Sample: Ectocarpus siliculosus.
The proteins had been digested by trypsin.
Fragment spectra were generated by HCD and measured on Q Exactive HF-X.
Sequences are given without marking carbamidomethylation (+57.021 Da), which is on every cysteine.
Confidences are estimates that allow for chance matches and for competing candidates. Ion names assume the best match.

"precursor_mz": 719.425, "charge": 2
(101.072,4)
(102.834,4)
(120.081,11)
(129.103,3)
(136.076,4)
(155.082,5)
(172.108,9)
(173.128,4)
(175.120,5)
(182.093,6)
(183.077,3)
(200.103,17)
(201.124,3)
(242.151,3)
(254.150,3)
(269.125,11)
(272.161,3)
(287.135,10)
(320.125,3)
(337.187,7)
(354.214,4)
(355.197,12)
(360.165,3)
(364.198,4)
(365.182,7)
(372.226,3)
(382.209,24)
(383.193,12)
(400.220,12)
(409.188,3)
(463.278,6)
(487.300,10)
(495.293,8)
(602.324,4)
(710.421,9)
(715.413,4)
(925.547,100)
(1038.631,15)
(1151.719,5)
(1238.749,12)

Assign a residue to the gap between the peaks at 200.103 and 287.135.
The residue mass of serine (S) is 87.032, which matches the gap of 87.032.

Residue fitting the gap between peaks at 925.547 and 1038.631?
A difference of 113.084 is observed; it matches leucine or isoleucine (L/I), residue mass 113.084.

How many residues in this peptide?
The peptide has 13 residues.

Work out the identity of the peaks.
175.120 (y(1) +R); 487.300 (y(4) +LAQ); 602.324 (y(5) +D); 715.413 (y(6) +L); 925.547 (y(8) +PL); 463.278 (y(8)++); 1038.631 (y(9) +I); 1151.719 (y(10) +I); 1238.749 (y(11) +S); 200.103 (b(2) +QA); 287.135 (b(3) +S); 400.220 (b(4) +I); 182.093 (b(2)-H2O); 183.077 (b(2)-NH3); 269.125 (b(3)-H2O); 382.209 (b(4)-H2O); 383.193 (b(4)-NH3); 495.293 (b(5)-H2O); 101.072 (a(1)); 172.108 (a(2)); 372.226 (a(4)); 710.421 (p-H2O++); 173.128 (int SI-CO); 201.124 (int SI); 254.150 (int ASI-H2O); 272.161 (int ASI)

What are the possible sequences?
QASIIPLLDLAQR
P(correct): 99%

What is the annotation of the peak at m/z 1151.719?
m/z 1151.719 corresponds to y(10), i.e. the last 10 residues (IIPLLDLAQR), charge 1+.

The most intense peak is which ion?
It is y(8) at m/z 925.547: the last 8 residues (PLLDLAQR), charge 1+.

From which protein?
NUOE homolog, NADH dehydrogenase (Ubiquinone) subunit (NUOE, D8LSE6), residues 84 to 96.

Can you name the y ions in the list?
y1, y4, y5, y6, y8, y9, y10 and y11.